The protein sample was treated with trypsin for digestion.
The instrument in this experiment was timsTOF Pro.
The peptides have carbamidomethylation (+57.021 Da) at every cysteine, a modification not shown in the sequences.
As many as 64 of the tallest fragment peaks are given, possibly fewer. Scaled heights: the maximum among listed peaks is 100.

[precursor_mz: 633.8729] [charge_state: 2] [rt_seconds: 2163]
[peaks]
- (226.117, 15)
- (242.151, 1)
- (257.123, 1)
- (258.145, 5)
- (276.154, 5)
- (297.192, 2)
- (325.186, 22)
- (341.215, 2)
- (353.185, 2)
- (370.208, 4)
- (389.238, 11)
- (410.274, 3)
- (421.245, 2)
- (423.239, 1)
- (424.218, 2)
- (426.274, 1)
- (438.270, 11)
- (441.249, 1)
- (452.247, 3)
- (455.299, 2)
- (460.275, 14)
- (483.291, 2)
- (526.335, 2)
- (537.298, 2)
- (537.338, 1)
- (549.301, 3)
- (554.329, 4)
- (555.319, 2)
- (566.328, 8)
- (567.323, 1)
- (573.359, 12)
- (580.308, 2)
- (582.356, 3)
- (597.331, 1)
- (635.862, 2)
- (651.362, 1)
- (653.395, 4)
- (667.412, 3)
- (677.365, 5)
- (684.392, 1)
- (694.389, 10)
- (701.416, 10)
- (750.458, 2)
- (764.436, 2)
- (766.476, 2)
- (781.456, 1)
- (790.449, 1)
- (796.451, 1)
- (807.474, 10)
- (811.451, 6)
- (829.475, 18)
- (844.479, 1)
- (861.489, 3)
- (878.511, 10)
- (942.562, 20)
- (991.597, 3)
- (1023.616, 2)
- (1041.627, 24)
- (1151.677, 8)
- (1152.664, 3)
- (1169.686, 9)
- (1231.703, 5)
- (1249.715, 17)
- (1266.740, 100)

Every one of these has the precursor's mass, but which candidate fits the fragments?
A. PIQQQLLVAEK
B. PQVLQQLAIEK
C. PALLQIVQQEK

Chosen: B (PQVLQQLAIEK).

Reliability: 0.99
Peaks accounted for:
226.117 b(2)+
242.151 internal LQ
257.123 internal QQ
258.145 y(2)-H2O+
276.154 y(2)+
297.192 a(3)+
325.186 b(3)+
341.215 internal QVL
370.208 internal LQQ
389.238 y(3)+
410.274 a(4)+
421.245 b(4)-NH3+
438.270 b(4)+
460.275 y(4)+
483.291 internal LQQL
549.301 b(5)-NH3+
566.328 b(5)+
573.359 y(5)+
677.365 b(6)-NH3+
684.392 y(6)-NH3+
694.389 b(6)+
701.416 y(6)+
790.449 b(7)-NH3+
807.474 b(7)+
829.475 y(7)+
878.511 b(8)+
942.562 y(8)+
991.597 b(9)+
1023.616 y(9)-H2O+
1041.627 y(9)+
1151.677 y(10)-H2O+
1152.664 y(10)-NH3+
1169.686 y(10)+
1266.740 precursor+